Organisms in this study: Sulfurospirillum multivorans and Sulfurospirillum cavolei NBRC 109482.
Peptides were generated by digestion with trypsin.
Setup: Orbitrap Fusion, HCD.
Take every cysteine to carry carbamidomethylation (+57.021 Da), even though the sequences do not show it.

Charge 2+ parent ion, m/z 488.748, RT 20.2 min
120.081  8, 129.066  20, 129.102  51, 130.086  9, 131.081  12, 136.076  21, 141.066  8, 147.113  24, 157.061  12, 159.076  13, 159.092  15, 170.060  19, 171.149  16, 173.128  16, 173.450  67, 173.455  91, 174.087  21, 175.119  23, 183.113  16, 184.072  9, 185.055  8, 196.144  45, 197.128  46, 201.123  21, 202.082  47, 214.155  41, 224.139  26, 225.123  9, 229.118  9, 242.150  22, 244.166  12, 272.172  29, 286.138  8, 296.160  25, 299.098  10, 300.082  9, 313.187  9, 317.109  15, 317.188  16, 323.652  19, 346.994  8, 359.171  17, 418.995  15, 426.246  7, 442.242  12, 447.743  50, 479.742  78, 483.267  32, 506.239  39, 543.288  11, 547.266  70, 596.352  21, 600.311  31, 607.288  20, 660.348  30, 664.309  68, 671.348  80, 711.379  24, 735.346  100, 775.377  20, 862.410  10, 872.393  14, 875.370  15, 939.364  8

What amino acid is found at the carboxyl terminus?
R, arginine.

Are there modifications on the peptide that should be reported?
Yes. Reportable: oxidation on M7.

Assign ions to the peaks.
175.119 y1 +R, 272.172 y2 +P, 506.239 y4 +SM(+15.99), 607.288 y5 +T, 664.309 y6 +G, 735.346 y7 +A, 242.150 b2 +QL, 313.187 b3 +A, 442.242 y4-CH4SO, 543.288 y5-CH4SO, 600.311 y6-CH4SO, 323.652 y6-H2O^2, 671.348 y7-CH4SO, 359.171 y7-H2O^2, 224.139 b2-H2O, 225.123 b2-NH3, 296.160 b3-NH3, 214.155 a2, 479.742 prec-H2O^2

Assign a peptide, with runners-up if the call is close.
QLAGTSM(+15.99)PR
How sure: 0.99